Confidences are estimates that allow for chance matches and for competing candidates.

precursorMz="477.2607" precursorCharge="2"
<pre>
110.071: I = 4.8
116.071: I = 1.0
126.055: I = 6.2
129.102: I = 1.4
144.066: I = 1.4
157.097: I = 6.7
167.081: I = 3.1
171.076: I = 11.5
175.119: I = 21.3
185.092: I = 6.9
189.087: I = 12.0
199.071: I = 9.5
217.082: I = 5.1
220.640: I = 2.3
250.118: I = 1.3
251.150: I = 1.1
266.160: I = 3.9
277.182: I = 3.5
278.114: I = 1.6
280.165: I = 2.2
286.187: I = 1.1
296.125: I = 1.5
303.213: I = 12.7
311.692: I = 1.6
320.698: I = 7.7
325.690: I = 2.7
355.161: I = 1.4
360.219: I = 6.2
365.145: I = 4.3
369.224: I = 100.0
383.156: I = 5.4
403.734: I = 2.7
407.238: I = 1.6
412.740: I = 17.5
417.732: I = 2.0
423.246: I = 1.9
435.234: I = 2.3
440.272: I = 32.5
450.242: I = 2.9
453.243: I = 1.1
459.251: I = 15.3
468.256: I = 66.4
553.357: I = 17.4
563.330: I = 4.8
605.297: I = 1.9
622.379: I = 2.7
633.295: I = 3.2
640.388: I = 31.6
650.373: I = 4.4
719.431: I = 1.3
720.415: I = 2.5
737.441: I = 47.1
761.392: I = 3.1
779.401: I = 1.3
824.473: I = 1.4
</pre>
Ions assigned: 369.22: y6++, 468.26: prec-H2O++, 737.44: y6, 440.27: y3, 640.39: y5, 175.12: y1, 412.74: y7++, 553.36: y4, 303.21: y2, 189.09: a2, 199.07: b2-H2O, 320.70: y5++, 185.09: int. SP, 157.10: int. SP-CO, 360.22: y6-H2O++, 383.16: b4-H2O, 217.08: b2, 110.07: H immonium, 563.33: int. PSLHK, 266.16: int. HK, 277.18: y4++, 633.30: b6-H2O, 167.08: int. SP-H2O, 761.39: b7-H2O, 622.38: y5-H2O, 403.73: y7-H2O++, 720.42: y6-NH3, 435.23: int. PSLH, 423.25: y3-NH3, 311.69: y5-H2O++, 296.13: b3-H2O, 824.47: y7, 719.43: y6-H2O, 779.40: b7, 251.15: int. LH, 286.19: y2-NH3
Hits:
- ESPSLHKR | 99%
PTMs: none | Formula: C40H68N14O13 | Calculated monoisotopic mass: 952.5090 Da | Explained intensity: 87% | Backbone bonds with an ion: 7 of 7

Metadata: Derived from Homo sapiens. Peptides were fragmented with HCD.